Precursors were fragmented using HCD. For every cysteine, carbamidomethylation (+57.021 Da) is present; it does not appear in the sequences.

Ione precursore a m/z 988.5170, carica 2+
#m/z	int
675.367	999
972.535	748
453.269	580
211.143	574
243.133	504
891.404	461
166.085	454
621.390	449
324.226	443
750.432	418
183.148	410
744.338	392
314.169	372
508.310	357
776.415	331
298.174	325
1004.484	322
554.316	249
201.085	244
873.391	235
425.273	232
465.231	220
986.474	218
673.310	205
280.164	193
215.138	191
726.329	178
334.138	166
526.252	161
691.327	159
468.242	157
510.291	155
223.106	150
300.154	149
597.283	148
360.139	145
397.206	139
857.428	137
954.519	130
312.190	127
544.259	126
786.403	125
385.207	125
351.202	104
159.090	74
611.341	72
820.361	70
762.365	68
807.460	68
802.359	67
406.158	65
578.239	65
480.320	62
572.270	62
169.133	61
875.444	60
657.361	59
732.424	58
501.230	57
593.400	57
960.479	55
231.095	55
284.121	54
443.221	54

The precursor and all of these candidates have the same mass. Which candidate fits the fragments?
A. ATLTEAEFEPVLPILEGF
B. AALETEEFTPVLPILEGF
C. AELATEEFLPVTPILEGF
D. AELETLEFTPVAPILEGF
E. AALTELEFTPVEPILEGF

AELATEEFLPVTPILEGF (C).

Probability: 99%
Assignments:
m/z 166.085: y1
m/z 183.148: internal-LP-CO
m/z 201.085: b2
m/z 211.143: internal-LP
m/z 215.138: internal-EL-CO
m/z 223.106: y2
m/z 231.095: internal-TE
m/z 243.133: internal-EL
m/z 280.164: internal-PVT-H2O
m/z 298.174: internal-PVT
m/z 300.154: internal-LEG
m/z 312.190: internal-TPI
m/z 314.169: b3
m/z 324.226: internal-PIL
m/z 334.138: y3-H2O
m/z 360.139: internal-TEE
m/z 385.207: b4
m/z 406.158: internal-EEF
m/z 425.273: internal-TPIL
m/z 453.269: internal-PILE
m/z 465.231: y4
m/z 468.242: b5-H2O
m/z 508.310: internal-PVTPI
m/z 510.291: internal-PILEG
m/z 597.283: b6-H2O
m/z 621.390: internal-PVTPIL
m/z 657.361: y6-H2O
m/z 675.367: y6
m/z 726.329: b7-H2O
m/z 744.338: b7
m/z 776.415: y7
m/z 873.391: b8-H2O
m/z 891.404: b8
m/z 954.519: y9-H2O
m/z 972.535: y9
m/z 986.474: b9-H2O
m/z 1004.484: b9